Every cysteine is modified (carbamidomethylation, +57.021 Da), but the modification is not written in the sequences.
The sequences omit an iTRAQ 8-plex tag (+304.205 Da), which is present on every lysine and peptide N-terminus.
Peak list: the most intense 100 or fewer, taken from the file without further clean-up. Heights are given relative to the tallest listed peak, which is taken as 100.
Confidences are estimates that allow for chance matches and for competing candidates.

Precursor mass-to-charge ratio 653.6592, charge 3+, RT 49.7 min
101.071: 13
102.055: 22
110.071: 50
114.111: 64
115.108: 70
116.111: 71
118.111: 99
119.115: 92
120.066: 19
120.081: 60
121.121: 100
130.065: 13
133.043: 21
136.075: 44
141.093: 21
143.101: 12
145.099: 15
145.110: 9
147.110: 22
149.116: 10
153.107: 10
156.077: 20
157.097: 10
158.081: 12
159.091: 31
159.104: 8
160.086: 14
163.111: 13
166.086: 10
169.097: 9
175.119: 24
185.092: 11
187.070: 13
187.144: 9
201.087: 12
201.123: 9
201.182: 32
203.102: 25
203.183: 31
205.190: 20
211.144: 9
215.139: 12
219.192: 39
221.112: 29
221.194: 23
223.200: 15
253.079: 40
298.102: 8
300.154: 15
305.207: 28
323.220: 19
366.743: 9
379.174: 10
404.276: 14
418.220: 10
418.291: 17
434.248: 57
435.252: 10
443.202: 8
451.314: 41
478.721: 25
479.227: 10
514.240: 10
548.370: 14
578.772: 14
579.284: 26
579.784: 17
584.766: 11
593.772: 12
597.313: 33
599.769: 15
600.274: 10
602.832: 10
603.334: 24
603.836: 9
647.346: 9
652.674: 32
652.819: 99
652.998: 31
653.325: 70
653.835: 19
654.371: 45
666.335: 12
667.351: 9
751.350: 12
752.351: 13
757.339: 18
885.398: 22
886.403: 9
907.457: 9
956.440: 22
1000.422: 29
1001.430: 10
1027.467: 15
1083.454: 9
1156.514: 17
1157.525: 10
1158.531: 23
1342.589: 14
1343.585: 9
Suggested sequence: EYCQAAEGELVAITT
Conf.: secure
Lower-ranked matches: none
Modified residues: only the fixed ones | Elemental formula: C77[13C]7H135N20[15N]O30S | Bond coverage: 9 of 14 | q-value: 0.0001 | Order taken from the database: G8-E9, L10-I13
Fragment ions:
121.121 → tag reporter
118.111 → tag reporter
119.115 → tag reporter
116.111 → tag reporter
115.108 → tag reporter
114.111 → tag reporter
434.248 → b1
136.075 → immonium Y
597.313 → b2
221.112 → y2
305.207 → whole tag
203.102 → y2-H2O
885.398 → b4
956.440 → b5
102.055 → y1-H2O
133.043 → immonium C(cam)
757.339 → b3
1156.514 → b7
1027.467 → b6
300.154 → internal GEL
1342.589 → b9
101.071 → immonium Q
1157.525 → b7 iso1
435.252 → b1 iso1
886.403 → b4 iso1
1343.585 → b9 iso1

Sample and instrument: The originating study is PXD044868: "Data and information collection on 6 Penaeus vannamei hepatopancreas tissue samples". The material is from Penaeus vannamei. Recorded for this sample: material: hepatopancreas; treatment: white spot syndrome virus infection; time: 12 h post infection. The sample was digested using trypsin. The data come from Q Exactive HF.